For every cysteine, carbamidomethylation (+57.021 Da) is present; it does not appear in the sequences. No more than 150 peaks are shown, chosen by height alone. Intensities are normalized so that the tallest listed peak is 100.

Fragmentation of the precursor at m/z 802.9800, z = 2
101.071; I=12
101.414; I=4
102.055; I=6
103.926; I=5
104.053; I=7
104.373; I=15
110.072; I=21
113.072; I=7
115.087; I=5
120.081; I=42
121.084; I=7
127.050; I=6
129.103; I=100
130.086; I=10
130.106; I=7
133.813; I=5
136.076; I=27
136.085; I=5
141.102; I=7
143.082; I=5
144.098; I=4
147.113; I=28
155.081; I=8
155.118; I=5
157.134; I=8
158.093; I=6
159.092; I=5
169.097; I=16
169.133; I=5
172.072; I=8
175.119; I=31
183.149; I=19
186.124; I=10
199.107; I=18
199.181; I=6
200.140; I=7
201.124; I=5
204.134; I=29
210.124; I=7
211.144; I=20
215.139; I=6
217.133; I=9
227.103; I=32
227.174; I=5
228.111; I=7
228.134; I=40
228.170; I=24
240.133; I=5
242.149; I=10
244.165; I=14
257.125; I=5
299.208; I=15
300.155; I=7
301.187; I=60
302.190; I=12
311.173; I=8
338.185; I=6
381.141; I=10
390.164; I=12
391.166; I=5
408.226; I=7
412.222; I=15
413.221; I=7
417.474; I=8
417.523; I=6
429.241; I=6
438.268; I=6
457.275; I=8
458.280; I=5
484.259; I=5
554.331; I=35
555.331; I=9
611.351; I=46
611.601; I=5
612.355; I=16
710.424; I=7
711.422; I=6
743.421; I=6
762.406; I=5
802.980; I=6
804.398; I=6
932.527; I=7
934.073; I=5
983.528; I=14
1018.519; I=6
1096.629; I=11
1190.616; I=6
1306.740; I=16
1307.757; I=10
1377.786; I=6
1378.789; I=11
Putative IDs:
1. VKAPILCLVGPPGVGK, 99%
Modified residues: only the fixed ones; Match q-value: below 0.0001; Protein match: Lon protease (lon_2, A0ABR4R9Y2); Protein positions: 349-364; Taxon: Bordetella bronchiseptica; Observed mass: 1603.945 Da; Order not fixed by the main ion series: V1-K2, P4-I5, C7-L8, P12-V14
Fragment matches:
| m/z | ion |
|---|---|
| 147.113 | y1 |
| 204.134 | y2 |
| 457.275 | y5 |
| 554.331 | y6 |
| 611.351 | y7 |
| 710.424 | y8 |
| 983.528 | y10 |
| 1096.629 | y11 |
| 1306.740 | y13 |
| 1377.786 | y14 |
| 228.170 | b2 |
| 299.208 | b3 |
| 129.103 | y1-18 |
| 130.086 | y1-17 |
| 186.124 | y2-18 |
| 211.144 | b2-17 |
| 802.980 | precursor^2 |
| 311.173 | int PGVG |
| 408.226 | int PPGVG |
| 484.259 | int PILC |
| 130.106 | y1-18 iso1 |
| 458.280 | y5 iso1 |
| 555.331 | y6 iso1 |
| 612.355 | y7 iso1 |
| 711.422 | y8 iso1 |

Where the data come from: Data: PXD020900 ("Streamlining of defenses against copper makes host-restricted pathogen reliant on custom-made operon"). Biological source: Bordetella bronchiseptica. Sample conditions: material: cells; medium: Stainer-Scholte medium. The digest was prepared with trypsin. MS used: Q Exactive.